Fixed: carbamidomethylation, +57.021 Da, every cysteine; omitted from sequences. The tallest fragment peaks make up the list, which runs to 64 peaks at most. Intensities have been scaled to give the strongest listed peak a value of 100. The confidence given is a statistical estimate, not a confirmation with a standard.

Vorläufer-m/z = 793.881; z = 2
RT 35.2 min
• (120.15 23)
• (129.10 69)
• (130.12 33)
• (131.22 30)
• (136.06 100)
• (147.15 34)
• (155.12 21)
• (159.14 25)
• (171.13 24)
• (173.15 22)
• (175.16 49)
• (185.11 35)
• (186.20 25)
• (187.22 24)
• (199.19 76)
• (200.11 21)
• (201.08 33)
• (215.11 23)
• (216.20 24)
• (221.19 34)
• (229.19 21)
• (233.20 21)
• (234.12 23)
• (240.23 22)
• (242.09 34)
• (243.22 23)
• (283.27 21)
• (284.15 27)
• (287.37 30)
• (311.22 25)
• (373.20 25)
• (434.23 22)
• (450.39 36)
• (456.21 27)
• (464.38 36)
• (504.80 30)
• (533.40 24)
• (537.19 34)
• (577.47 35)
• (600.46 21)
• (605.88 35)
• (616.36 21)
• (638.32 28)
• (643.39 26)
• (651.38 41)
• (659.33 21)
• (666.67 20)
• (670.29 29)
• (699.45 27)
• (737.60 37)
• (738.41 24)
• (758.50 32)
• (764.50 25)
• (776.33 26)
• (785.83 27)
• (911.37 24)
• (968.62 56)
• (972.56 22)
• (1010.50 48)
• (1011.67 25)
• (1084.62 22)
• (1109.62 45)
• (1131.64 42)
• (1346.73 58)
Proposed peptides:
* YGSGIVCLCITESK - secure
Mods: only the fixed ones | Theoretical neutral mass: 1585.7480 Da | Intensity explained: 22% | Cleavages seen: 7 of 13 | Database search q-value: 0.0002 | Source protein: 3,4-dihydroxy-2-butanone 4-phosphate synthase (ribB, P57167) | Residues: 61-74 | Order taken from the database: Y1-G2, S3-I5, C7-L8, C9-I10, T11-E12
Fragment matches: y1 +K = 147.15, y2 +S = 234.12, y4 +TE = 464.38, y6 +CI = 737.60, y8 +CL = 1010.50, y9 +V = 1109.62, b2 +YG = 221.19, y1-H2O = 129.10, y2-H2O = 216.20, a5 = 450.39, y5 or b6 = 577.47, y8 M+1 = 1011.67

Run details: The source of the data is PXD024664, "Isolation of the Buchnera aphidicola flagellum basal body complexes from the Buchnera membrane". Origin (species): Buchnera aphidicola str. APS (Acyrthosiphon pisum). Digested with trypsin. Instrument of acquisition: Orbitrap Fusion. The fragment scans are low resolution (about ±0.5 m/z).